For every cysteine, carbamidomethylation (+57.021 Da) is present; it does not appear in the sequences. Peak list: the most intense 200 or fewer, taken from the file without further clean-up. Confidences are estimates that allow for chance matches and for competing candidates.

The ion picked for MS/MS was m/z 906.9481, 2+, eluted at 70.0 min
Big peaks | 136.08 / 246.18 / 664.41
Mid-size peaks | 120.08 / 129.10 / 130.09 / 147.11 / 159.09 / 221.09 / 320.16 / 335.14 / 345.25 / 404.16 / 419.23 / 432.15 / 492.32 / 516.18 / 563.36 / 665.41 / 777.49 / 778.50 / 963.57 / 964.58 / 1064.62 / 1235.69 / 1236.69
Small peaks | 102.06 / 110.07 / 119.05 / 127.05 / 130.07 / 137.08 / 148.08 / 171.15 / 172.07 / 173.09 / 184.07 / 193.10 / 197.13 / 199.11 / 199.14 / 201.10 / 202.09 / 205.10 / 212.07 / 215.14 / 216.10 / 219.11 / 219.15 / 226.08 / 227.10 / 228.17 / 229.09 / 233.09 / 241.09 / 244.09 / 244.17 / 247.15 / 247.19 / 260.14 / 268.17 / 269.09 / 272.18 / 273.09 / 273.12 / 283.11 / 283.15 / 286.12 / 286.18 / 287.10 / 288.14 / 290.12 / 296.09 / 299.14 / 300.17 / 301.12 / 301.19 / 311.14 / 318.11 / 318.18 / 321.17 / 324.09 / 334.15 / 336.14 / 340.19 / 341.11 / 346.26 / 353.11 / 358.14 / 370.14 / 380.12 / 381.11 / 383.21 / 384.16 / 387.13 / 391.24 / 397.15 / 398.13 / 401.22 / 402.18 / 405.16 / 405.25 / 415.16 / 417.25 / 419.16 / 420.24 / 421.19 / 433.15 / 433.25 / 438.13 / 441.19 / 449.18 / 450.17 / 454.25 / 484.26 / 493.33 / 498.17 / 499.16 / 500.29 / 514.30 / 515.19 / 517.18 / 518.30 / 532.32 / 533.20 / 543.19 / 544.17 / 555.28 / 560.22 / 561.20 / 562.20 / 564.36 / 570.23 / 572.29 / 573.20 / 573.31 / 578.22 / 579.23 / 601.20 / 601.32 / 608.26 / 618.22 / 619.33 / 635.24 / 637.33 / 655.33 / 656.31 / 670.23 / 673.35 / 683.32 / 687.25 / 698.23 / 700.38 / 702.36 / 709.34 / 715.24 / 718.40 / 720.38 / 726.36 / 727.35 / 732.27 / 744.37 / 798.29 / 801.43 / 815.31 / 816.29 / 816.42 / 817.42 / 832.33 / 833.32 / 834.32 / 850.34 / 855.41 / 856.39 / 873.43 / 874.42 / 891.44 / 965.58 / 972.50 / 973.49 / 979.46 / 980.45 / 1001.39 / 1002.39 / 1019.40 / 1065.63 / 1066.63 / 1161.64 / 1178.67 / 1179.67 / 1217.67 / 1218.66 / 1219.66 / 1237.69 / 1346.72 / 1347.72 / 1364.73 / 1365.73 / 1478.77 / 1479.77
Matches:
  YGNNEGNTWLTAFVVK - 99%
PTMs: none | Molecular formula: C83H121N21O25 | Explained intensity: 70% | Bond coverage: 14 of 15 | Protein's organism: Zalophus californianus | Measured neutral mass: 1811.882 Da | Stretches of unproven order: Y1-G2
Explained peaks: Imm-Y at 136.08, y2 at 246.18, y6 at 664.41, y1 at 147.11, y7 at 777.49, y4 at 492.32, Imm-F at 120.08, y11 at 1235.69, y3 at 345.25, y5 at 563.36, y8 at 963.57, y1-H2O at 129.10, b2 at 221.09, y11 M+1 at 1236.69, internal TAF at 320.16, b3 at 335.14, y1-NH3 at 130.09, y8 M+1 at 964.58, internal TAFV at 419.23, b4-NH3 at 432.15, y6 M+1 at 665.41, y9 at 1064.62, y7 M+1 at 778.50, Imm-W at 159.09, internal AFV at 318.18, internal NN at 229.09, y9 M+1 at 1065.63, b5-NH3 at 561.20, b5 at 578.22, y4 M+1 at 493.33, internal NE at 244.09, internal TWL at 401.22, y10 at 1178.67, y5 M+1 at 564.36, b4 at 449.18, internal FV at 247.15, internal GN at 172.07, b8-NH3 at 833.32, y2-H2O at 228.17, a2 at 193.10, y12 at 1364.73, internal NT at 216.10, y10 M+1 at 1179.67, internal GNN at 286.12, internal AF at 219.11, y11-NH3 at 1218.66, internal NNE at 358.14, internal LTA-H2O at 268.17, internal FV-CO at 219.15, internal NE-H2O at 226.08, internal GNNE at 415.16, y12 M+1 at 1365.73, internal TW at 288.14, y11 M+2 at 1237.69, internal LTAF at 433.25, Imm-Y M+1 at 137.08, b7-NH3 at 732.27, internal TWL-H2O at 383.21, internal TA at 173.09, internal VV-CO at 171.15, b6-NH3 at 618.22, y2 M+1 at 247.19, internal GNT at 273.12, y3 M+1 at 346.26, internal TAFV M+1 at 420.24, b9-NH3 at 1019.40, internal NEG at 301.12, y11-NH3 M+1 at 1219.66, y12-H2O M+1 at 1347.72, a4 at 421.19, internal NN-CO at 201.10, internal NEG-H2O at 283.11, y11-H2O at 1217.67, internal VV at 199.14, internal LT-H2O at 197.13, b4-NH3 M+1 at 433.15, b3 M+1 at 336.14, b8 at 850.34, internal LT at 215.14, y8 M+2 at 965.58, y13 at 1478.77, internal WL at 300.17, b8-H2O at 832.33, b5-H2O at 560.22, Imm-E at 102.06, y13 M+1 at 1479.77, internal WL-CO at 272.18, b5 M+1 at 579.23, y10-NH3 at 1161.64, b3-NH3 at 318.11, y12-H2O at 1346.72, internal TAF M+1 at 321.17, b5-NH3 M+1 at 562.20, y15-H2O++ at 816.42, internal LTA at 286.18, b8-NH3 M+1 at 834.32, internal AFVV at 417.25, internal TW-CO at 260.14, y9 M+2 at 1066.63

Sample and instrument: This sample is of Zalophus californianus origin. Recorded for this sample: material: plasma, undepleted. The proteins underwent trypsin digestion. Mass spectrometer used: Orbitrap Fusion Lumos.